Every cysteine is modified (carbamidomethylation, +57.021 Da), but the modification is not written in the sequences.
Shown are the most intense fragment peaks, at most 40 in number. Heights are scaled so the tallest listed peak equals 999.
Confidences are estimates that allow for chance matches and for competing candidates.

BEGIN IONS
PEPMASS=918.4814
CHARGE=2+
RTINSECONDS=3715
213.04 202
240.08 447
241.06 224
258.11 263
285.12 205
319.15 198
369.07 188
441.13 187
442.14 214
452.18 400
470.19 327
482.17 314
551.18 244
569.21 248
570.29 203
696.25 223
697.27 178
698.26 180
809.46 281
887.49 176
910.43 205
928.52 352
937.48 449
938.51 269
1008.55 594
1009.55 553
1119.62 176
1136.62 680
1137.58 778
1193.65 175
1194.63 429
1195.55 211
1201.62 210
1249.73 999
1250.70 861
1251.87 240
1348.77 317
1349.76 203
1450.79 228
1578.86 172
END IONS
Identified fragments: 240.08 b2-H2O | 258.11 b2 | 319.15 y3 | 369.07 b3-H2O | 470.19 b4-H2O | 482.17 y4 | 569.21 b5-H2O | 696.25 y6 | 809.46 y7 | 910.43 p-NH3++ | 937.48 y8 | 938.51 y8 isotope | 1008.55 y9 | 1119.62 y10-NH3 | 1136.62 y10 | 1249.73 y11 | 1250.70 y11 isotope | 1348.77 y12 | 1349.76 y12 isotope | 1578.86 y14
Peptide candidates:
* EQETVLQAQLTLYSGR, 99%
Modifications: none; Molecular formula: C79H130N22O28; Calculated mass: 1834.9425 Da; Share of listed intensity explained: 57%; Bonds covered: 10 of 15; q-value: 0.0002; Measured neutral mass: 1834.948 Da; Residues the ladder does not order: E1-Q2, E3-T4, T11-L12, S14-R16

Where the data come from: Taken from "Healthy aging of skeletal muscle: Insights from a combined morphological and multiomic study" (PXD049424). Biological source: Homo sapiens. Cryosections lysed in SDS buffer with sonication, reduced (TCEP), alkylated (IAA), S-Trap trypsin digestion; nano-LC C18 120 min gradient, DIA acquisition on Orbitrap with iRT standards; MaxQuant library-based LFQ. Experimental condition: material: skeletal muscle biopsy; clinical group: healthy (no neuromuscular disorder); extract: whole tissue protein lysate, tryptic digest. Proteolysis was carried out with trypsin. Measured on Orbitrap Fusion Lumos (HCD). Fragment masses are of low resolution, good to about 0.5 m/z.